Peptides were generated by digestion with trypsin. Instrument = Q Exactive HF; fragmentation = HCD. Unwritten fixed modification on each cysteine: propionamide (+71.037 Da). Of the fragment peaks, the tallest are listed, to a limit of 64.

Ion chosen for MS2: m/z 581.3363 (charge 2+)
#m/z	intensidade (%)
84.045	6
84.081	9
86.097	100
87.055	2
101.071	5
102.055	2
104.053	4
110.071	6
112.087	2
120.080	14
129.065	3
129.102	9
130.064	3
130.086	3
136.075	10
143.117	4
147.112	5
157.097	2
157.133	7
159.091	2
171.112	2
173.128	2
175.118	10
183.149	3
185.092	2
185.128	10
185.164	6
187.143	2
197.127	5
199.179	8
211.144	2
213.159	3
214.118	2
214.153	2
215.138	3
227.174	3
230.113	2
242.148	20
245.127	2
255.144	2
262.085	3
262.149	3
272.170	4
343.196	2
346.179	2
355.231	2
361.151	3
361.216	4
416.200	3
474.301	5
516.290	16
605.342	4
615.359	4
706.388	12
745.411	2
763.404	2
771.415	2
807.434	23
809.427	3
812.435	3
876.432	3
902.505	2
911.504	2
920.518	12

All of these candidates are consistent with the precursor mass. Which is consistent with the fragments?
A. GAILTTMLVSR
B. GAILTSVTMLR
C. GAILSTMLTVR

A (GAILTTMLVSR). The matched b and y ions number 11 for A, 7 for B and 6 for C.

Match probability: 0.99
Ion assignments: 175.118 y1 +R; 262.149 y2 +S; 361.216 y3 +V; 474.301 y4 +L; 605.342 y5 +M; 706.388 y6 +T; 807.434 y7 +T; 920.518 y8 +L; 129.065 b2 +GA; 242.148 b3 +I; 355.231 b4 +L; 902.505 y8-H2O; 101.071 a2; 214.153 a3; 157.133 int(AI-CO); 185.128 int(AI); 185.164 int(LV-CO); 187.143 int(LT-CO); 197.127 int(LT-H2O); 199.179 int(IL-CO); 213.159 int(LV); 215.138 int(LT); 227.174 int(IL); 346.179 int(TML); 86.097 imm L/I; 104.053 imm M; 112.087 imm R-NH3